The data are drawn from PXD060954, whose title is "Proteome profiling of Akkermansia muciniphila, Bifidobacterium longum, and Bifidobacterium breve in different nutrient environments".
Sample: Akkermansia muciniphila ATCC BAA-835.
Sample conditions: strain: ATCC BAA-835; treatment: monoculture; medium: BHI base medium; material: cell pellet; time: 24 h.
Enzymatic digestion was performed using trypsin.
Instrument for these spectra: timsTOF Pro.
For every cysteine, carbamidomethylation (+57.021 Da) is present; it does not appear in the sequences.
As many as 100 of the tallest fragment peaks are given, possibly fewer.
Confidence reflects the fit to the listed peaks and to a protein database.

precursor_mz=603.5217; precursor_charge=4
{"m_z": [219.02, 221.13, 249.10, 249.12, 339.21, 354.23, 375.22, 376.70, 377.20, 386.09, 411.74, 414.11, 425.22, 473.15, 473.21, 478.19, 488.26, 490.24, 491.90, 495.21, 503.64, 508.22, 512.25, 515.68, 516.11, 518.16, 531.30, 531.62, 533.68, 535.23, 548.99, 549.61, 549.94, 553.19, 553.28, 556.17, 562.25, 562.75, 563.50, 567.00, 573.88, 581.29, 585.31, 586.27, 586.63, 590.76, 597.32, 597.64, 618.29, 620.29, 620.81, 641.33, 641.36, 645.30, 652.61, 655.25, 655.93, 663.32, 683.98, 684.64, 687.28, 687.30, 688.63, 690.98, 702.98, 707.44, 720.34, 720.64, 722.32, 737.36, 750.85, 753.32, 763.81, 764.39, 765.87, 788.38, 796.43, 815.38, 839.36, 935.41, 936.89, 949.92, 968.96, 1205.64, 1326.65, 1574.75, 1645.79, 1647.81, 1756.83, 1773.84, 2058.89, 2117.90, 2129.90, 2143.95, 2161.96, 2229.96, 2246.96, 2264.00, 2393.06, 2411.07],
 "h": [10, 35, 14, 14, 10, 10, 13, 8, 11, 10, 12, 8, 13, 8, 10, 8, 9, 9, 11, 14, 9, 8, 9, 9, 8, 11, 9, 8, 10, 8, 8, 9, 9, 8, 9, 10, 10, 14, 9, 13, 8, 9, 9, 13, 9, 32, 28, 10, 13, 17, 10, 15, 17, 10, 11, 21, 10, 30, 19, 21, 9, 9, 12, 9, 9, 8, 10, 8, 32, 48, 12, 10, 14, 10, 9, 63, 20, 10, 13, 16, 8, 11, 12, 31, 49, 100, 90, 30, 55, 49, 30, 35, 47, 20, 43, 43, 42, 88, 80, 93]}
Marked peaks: 375.22 [y3 +VEK], 1326.65 [y11], 737.36 [y12^2+ +F], 491.90 [y12^3+], 1574.75 [y13 +T], 1645.79 [y14 +A], 1773.84 [y15 +Q], 645.30 [y16^3+ +C], 2264.00 [y19 +TND], 478.19 [b4], 1756.83 [y15-17], 2117.90 [b18-18], 2246.96 [b19-18], 221.13 [a2], 2411.07 [precursor], 518.16 [int(NDCQ)]
Candidate: FTNDCQATFSHYGLEHQVEK
Estimated confidence: 90%
Calculated monoisotopic mass: 2410.0648 Da
Precursor error: -2.9 ppm
Share of listed intensity explained: 36%
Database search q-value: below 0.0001
Protein: Polypeptide-transport-associated domain protein FtsQ-type (Amuc_0662, B2UPW4)
Neutral mass: 2410.058 Da